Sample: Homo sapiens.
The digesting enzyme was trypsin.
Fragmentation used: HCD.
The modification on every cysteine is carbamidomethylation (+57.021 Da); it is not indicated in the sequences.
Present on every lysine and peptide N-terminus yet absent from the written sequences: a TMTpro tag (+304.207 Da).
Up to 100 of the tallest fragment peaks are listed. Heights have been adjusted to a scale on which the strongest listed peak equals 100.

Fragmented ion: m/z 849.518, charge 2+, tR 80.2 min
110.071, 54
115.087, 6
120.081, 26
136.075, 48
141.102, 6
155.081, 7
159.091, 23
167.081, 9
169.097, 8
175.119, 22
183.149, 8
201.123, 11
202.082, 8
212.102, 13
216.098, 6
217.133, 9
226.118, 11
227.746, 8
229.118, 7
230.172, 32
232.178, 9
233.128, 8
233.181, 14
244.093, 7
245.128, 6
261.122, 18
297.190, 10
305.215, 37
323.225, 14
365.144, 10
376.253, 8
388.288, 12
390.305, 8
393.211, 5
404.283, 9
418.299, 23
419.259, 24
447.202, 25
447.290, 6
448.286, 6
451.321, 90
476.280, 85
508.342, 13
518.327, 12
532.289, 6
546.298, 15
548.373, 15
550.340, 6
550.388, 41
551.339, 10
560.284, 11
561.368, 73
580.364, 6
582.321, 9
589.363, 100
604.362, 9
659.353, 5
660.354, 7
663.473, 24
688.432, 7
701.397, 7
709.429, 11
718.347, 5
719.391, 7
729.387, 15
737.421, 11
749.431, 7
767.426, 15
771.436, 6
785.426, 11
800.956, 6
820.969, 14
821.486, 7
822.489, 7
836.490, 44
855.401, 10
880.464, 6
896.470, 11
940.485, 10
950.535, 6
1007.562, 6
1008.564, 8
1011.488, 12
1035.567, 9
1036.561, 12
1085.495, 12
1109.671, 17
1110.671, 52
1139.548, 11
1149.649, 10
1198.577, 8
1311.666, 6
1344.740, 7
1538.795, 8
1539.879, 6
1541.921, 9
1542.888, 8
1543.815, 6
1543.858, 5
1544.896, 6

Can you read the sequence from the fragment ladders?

With m/z 849.518 and charge 2+, the precursor has a neutral mass of 1697.021 Da.

y ions read from the C-terminal end; the starting point is water plus a proton (19.018):
y1 451.321: +432.303 = K(+304.21)
y2 550.388: +99.067 = V
y3 663.473: +113.085 = L/I
y 1109.671: +446.198 = a stretch of undetermined residues
From the last y ion to the intact peptide (MH+): 588.36 = perhaps Q + R, after taking off the terminal +304.21 (order unknown)

b ladder (N-terminus first), start = proton (1.007):
b1 419.259: +418.252 = N with the terminal +304.21
b2 476.280: +57.021 = G
b3 589.363: +113.083 = L/I
b 1035.567: +446.204 = a stretch of undetermined residues
Step from the last b ion to MH+ less water: 644.45 = a stretch of undetermined residues

Combined: NGL<gap 446.204>LVK. These steps give only the mass of each gap. Mass does not tell L from I, so L stands for either.

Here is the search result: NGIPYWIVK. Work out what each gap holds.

The gap of 446.204 is PYW, calculated 446.195.
Its calculated mass is 1697.016 Da, and the precursor gives 1697.021.

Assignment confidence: 98%
Explained peaks:
m/z 589.363: b3
m/z 451.321: y1
m/z 476.280: b2
m/z 561.368: a3
m/z 136.075: Y immonium
m/z 550.388: y2
m/z 305.215: whole tag
m/z 447.202: internal PYW
m/z 663.473: y3
m/z 419.259: b1
m/z 159.091: W immonium
m/z 1109.671: y6
m/z 560.284: internal IPYW
m/z 1035.567: b6
m/z 1008.564: a6+i
m/z 1007.562: a6
m/z 448.286: a2
m/z 659.353: internal PYWIV